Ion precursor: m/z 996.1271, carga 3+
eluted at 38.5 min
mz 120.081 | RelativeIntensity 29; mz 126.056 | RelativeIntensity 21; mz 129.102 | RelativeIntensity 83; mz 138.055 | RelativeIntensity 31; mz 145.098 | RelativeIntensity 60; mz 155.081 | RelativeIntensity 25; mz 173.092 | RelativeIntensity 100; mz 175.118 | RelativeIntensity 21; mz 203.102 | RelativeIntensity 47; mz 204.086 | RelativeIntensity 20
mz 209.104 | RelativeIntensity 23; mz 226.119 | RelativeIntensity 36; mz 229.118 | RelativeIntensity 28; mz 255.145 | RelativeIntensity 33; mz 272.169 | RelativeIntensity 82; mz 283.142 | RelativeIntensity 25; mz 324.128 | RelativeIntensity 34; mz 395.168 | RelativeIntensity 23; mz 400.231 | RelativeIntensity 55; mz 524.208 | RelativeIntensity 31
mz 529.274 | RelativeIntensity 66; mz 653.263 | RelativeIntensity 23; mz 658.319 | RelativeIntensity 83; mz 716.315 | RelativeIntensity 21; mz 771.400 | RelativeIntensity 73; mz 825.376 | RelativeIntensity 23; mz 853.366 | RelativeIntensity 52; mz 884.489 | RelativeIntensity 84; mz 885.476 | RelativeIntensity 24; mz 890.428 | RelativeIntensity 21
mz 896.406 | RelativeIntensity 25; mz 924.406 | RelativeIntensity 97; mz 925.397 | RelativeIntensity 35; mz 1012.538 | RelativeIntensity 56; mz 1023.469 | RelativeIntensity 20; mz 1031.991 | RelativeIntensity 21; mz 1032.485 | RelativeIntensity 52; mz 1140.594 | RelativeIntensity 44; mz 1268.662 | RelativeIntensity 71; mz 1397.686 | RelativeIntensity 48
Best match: TAVEEGEHAPADGTSHEQQQLLEEQPR
Estimated probability: 99%
Mods: none | Chemical formula: C123H192N38O49 | Calculated mass: 2985.3700 Da | Explained intensity: 76% | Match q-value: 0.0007 | From protein: SNARE domain protein (ALT_5194, A0AAN5YTD5) | Residues: 140-166 | Neutral mass: 2985.359 Da | Residues whose order the peaks leave open: T1-A2, V3-E7, P10-D12, G13-H16
Assignments:
m/z 145.098: a2
m/z 155.081: b2-H2O
m/z 173.092: b2
m/z 175.118: y1
m/z 209.104: int HA
m/z 226.119: int QP
m/z 229.118: int VE
m/z 255.145: y2-NH3
m/z 272.169: y2
m/z 324.128: int GEH
m/z 395.168: int HEQ
m/z 400.231: y3
m/z 529.274: y4
m/z 658.319: y5
m/z 716.315: b7
m/z 771.400: y6
m/z 825.376: a8
m/z 853.366: b8
m/z 884.489: y7
m/z 890.428: y15²⁺
m/z 896.406: a9
m/z 924.406: b9
m/z 1012.538: y8
m/z 1023.469: y18-NH3²⁺
m/z 1031.991: y18²⁺
m/z 1140.594: y9
m/z 1268.662: y10
m/z 1397.686: y11

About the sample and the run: The sample: material: conidial surface peptides (trypsin shaving); medium: potato dextrose agar. Proteolytic enzyme: trypsin. Measurements were performed with Q Exactive HF as the instrument.